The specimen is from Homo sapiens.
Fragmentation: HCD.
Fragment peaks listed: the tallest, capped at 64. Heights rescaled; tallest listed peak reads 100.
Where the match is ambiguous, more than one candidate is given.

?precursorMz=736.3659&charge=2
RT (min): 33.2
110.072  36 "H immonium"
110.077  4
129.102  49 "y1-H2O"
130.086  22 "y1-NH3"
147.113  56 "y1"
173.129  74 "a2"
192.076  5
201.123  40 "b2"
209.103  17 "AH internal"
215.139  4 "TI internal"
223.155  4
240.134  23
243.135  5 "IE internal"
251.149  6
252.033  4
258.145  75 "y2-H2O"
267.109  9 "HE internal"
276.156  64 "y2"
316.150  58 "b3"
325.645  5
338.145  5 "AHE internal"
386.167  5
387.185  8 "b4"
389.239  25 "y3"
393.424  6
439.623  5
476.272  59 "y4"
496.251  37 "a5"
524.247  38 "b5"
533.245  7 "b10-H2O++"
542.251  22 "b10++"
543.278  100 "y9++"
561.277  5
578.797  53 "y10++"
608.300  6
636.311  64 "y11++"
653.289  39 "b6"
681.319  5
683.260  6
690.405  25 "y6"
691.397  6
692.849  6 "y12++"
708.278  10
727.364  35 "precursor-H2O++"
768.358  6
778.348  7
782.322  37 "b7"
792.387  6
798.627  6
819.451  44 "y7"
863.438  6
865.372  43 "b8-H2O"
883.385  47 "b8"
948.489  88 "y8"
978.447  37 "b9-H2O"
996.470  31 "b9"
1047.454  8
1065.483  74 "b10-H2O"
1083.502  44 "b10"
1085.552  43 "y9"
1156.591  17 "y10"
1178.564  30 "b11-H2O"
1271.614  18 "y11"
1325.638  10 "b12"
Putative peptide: SLDAHEETISIEK, confident
Modifications: none
Formula: C62H102N16O25
Calculated monoisotopic mass: 1470.7202 Da
Precursor error: -2.0 ppm
Bond coverage: 12 of 12